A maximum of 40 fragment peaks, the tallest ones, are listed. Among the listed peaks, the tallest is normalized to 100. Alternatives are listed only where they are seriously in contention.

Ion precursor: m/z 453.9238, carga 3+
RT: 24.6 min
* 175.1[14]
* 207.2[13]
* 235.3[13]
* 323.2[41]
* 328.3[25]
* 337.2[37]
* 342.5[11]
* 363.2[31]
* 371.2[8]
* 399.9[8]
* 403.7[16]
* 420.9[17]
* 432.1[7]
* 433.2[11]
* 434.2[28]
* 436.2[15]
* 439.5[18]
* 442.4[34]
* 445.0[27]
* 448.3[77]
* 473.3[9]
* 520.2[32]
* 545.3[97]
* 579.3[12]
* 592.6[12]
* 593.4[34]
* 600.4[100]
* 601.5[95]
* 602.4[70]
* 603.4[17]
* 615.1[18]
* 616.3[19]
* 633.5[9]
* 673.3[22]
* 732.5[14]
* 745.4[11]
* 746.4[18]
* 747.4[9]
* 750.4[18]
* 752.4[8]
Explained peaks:
ion	m/z
y1	175.1
b4^2	420.9
b1	442.4
precursor-18^3	448.3
y4 or b6^2	520.2
b7^2	593.4
Likeliest peptide: [TMTpro]-HNQRPTFR
Probability correct: 90%
Precursor mass error: +0.3 ppm
Explained intensity: 19%
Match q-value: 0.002
Source protein: Filamin-A (FLNA, P21333)
Location: 93-100
Organism: Homo sapiens

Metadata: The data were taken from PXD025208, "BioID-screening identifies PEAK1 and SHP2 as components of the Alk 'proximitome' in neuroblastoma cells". The sample was taken from Homo sapiens. The sample: strain: neuroblastoma cell line expressing inducible ALK-BirA*; material: cells; extract: streptavidin pull-down of biotinylated proteins. The proteins had been digested by trypsin. Precursors were fragmented using CID; instrument: Orbitrap Fusion Lumos. Fragment m/z values are accurate only to about 0.5.